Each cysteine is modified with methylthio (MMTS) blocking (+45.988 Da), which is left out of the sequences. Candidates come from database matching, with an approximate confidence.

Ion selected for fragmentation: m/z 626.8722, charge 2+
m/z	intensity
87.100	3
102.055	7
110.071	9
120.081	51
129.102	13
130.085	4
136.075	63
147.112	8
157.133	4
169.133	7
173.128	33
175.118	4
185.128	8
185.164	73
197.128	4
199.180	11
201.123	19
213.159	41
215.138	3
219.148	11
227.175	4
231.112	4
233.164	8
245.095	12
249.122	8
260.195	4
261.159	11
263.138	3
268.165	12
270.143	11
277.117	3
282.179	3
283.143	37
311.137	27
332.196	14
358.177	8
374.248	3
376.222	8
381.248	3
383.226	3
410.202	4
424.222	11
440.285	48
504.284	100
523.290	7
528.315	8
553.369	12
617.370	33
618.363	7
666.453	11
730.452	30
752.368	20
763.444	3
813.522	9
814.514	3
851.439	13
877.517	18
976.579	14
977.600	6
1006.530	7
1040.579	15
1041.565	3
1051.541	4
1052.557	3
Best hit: LVYFIIPM(+15.99)LK [99%]
Modified residues: oxidation on M8
Monoisotopic mass: 1251.7301 Da
Precursor error: -0.2 ppm
Cleavages seen: 7 of 9
Protein: rDNA transcriptional regulator POL5 (POL5, P39985)
Organism: Saccharomyces cerevisiae
Stretches of unproven order: L1-V2, P7-M8
Marked peaks:
87.100	3	unknown
102.055	7	unknown
110.071	9	unknown
120.081	51	imm(F)
129.102	13	y1-H2O+
130.085	4	y1-NH3+
136.075	63	imm(Y)
147.112	8	y1+
157.133	4	unknown
169.133	7	unknown
173.128	33	unknown
175.118	4	unknown
185.128	8	unknown
185.164	73	a2+
197.128	4	unknown
199.180	11	internal II-CO
201.123	19	unknown
213.159	41	b2+
215.138	3	unknown
219.148	11	unknown
227.175	4	internal II
231.112	4	unknown
233.164	8	internal FI-CO
245.095	12	internal PM(+15.99)
249.122	8	unknown
260.195	4	y2+
261.159	11	internal FI
263.138	3	internal VY
268.165	12	unknown
270.143	11	unknown
277.117	3	unknown
282.179	3	unknown
283.143	37	internal YF-CO
311.137	27	internal YF
332.196	14	unknown
358.177	8	internal IPM(+15.99)
374.248	3	unknown
376.222	8	b3+
381.248	3	unknown
383.226	3	unknown
410.202	4	unknown
424.222	11	internal YFI
440.285	48	y4-CH4SO+
504.284	100	y4+
523.290	7	b4+
528.315	8	unknown
553.369	12	y5-CH4SO+
617.370	33	y5+
618.363	7	precursor-NH3++
666.453	11	y6-CH4SO+
730.452	30	y6+
752.368	20	unknown
763.444	3	unknown
813.522	9	y7-CH4SO+
814.514	3	unknown
851.439	13	unknown
877.517	18	y7+
976.579	14	y8-CH4SO+
977.600	6	unknown
1006.530	7	unknown
1040.579	15	y8+
1041.565	3	unknown
1051.541	4	unknown
1052.557	3	unknown

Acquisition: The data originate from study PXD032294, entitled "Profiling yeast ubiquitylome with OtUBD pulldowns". Species: Saccharomyces cerevisiae. Conditions of this sample: material: whole cell lysate, affinity pulldown eluate; medium: YPD; time: mid-exponential phase. Digestion: trypsin. The peptides were measured on Q Exactive.